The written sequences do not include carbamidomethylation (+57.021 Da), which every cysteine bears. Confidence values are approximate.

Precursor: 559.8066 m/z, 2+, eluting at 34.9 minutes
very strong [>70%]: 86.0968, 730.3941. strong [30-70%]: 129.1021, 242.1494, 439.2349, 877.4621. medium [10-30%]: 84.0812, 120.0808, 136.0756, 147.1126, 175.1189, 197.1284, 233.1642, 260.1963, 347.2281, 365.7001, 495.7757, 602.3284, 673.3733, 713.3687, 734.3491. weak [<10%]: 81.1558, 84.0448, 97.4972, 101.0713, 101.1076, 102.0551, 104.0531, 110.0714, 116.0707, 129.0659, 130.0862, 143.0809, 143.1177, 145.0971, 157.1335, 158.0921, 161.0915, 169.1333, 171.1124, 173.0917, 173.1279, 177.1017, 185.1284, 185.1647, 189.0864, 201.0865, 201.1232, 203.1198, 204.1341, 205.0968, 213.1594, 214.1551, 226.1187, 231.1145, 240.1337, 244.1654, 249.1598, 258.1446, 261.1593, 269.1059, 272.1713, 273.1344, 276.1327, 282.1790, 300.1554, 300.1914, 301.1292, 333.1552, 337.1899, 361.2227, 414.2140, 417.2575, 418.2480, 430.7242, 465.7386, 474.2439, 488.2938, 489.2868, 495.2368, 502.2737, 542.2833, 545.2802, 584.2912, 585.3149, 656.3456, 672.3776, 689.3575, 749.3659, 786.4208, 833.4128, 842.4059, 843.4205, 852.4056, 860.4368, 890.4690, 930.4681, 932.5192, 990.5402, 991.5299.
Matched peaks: Imm-K-NH3 84.0812; Imm-L/I 86.0968; a2+ 101.0713; Imm-K 101.1076; Imm-F 120.0808; b2+ 129.0659; y1-H2O+ 129.1021; y1-NH3+ 130.0862; y1+ 147.1126; internal AL-CO 157.1335; internal FG-CO 177.1017; internal AL 185.1284; internal FG 205.0968; a3+ 214.1551; internal LF-CO 233.1642; b3+ 242.1494; internal LF 261.1593; internal FGA 276.1327; y6++ 337.1899; y7++ 365.7001; y3+ 417.2575; y8-NH3++ 430.7242; y8++ 439.2349; y4+ 488.2938; y9++ 495.7757; y5-NH3+ 585.3149; y6-NH3+ 656.3456; y6+ 673.3733; y7-NH3+ 713.3687; y7+ 730.3941; y8-NH3+ 860.4368; y8+ 877.4621; y9+ 990.5402
Best match: GALFGANANRK - secure, 99%
Chemical formula: C48H79N17O14
Calculated mass: 1117.5992 Da
Share of listed intensity explained: 63%
Cleavages seen: 7 of 10
From protein: V-type proton ATPase subunit E 1 (Atp6v1e1, P50518)
Measured neutral mass: 1117.599 Da

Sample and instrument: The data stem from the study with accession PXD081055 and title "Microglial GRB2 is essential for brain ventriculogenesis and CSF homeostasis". Source organism: Mus musculus. Recorded for this sample: material: whole brain; genotype: wild type (Grb2 fl/fl control). Proteins were proteolysed with trypsin. The instrument was Q Exactive Plus, and the fragmentation method was HCD.